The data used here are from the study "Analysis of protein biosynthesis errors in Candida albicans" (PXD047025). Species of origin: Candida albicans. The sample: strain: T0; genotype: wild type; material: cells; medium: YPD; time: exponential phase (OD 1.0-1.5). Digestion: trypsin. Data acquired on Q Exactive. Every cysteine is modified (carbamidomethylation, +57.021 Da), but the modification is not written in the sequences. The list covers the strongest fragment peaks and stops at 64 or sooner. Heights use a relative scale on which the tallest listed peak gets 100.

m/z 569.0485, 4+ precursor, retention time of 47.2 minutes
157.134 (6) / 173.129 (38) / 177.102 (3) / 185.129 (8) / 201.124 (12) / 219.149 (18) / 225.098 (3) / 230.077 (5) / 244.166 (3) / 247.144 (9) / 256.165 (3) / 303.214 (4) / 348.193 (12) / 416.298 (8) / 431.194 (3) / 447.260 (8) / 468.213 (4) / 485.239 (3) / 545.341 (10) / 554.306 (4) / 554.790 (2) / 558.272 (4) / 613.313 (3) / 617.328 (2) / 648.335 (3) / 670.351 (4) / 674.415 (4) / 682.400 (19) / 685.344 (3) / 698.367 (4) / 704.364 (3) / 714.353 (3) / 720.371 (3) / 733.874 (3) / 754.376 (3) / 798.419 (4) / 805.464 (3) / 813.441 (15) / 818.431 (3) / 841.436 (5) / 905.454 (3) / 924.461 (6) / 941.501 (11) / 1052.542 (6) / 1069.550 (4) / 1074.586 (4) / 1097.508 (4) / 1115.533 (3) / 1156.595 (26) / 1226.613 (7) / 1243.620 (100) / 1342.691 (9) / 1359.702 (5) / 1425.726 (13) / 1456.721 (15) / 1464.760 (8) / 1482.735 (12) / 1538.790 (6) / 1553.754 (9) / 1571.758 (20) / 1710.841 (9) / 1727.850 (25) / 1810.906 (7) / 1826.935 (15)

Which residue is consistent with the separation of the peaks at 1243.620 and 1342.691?
The observed gap, 99.071, agrees with the residue mass of valine (V), 99.068.

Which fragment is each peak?
173.129 (a2), 201.124 (b2), 219.149 (int(FV-CO)), 230.077 (int(DN)), 247.144 (int(FV)), 256.165 (int(VVG)), 303.214 (y2), 348.193 (b3), 416.298 (y3), 447.260 (b4), 545.341 (y4), 613.313 (y10-H2O^2+), 682.400 (y5), 813.441 (y6), 905.454 (y16-NH3^2+), 941.501 (y7), 1069.550 (y8), 1156.595 (y9), 1243.620 (y10), 1342.691 (y11), 1456.721 (y12), 1553.754 (y13-H2O), 1571.758 (y13), 1710.841 (b16-H2O), 1727.850 (y15), 1826.935 (y16)

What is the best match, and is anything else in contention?
SIFVVGVDNVSSQQMHEIRK
Conf.: 99%

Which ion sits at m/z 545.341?
The signal at m/z 545.341 corresponds to y4, namely the last 4 residues (EIRK), charge 1+.

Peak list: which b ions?
b2, b3 and b4.

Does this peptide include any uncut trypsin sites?
1 missed: after R19.